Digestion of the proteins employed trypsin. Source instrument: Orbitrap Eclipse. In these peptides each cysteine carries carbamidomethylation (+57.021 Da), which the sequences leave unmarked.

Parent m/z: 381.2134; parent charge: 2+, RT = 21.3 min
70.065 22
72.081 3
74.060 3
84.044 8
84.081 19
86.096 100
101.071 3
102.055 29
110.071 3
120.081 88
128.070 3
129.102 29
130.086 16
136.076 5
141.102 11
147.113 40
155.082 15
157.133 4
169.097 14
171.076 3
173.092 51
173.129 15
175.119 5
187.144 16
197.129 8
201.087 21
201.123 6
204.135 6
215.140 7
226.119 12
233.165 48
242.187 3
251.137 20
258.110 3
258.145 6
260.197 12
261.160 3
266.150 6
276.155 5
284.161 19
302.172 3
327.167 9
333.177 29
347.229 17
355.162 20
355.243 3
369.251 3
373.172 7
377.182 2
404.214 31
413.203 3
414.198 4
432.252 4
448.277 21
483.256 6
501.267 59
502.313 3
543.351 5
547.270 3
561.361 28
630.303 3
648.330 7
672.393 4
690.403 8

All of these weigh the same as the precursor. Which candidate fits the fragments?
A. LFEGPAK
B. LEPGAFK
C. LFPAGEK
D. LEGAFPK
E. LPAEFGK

C, sequence LFPAGEK. Matched fragment ions of the b and y series: 5 for A, 2 for B, 8 for C, 2 for D and 3 for E.

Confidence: confident
Matched peaks:
ion	m/z
y(1)	147.113
y(2)	276.155
y(3)	333.177
y(4)	404.214
y(5)	501.267
y(5)²⁺	251.137
y(6)	648.330
b(2)	261.160
y(1)-H2O	129.102
y(1)-NH3	130.086
y(2)-H2O	258.145
y(5)-H2O	483.256
a(2)	233.165
int. PA-CO	141.102
int. PA	169.097
int. PAG	226.119
int. AGE	258.110
int. PAGE	355.162
P immonium	70.065
E-H2O immonium	84.044
K-NH3 immonium	84.081
L/I immonium	86.096
E immonium	102.055
F immonium	120.081
Probable co-eluting peptide: AELTSLK, charge 2, m/z 381.22; its peaks: b(2) 201.087, y(2) 260.197, y(3) 347.229, y(4) 448.277, y(5) 561.361, y(6) 690.403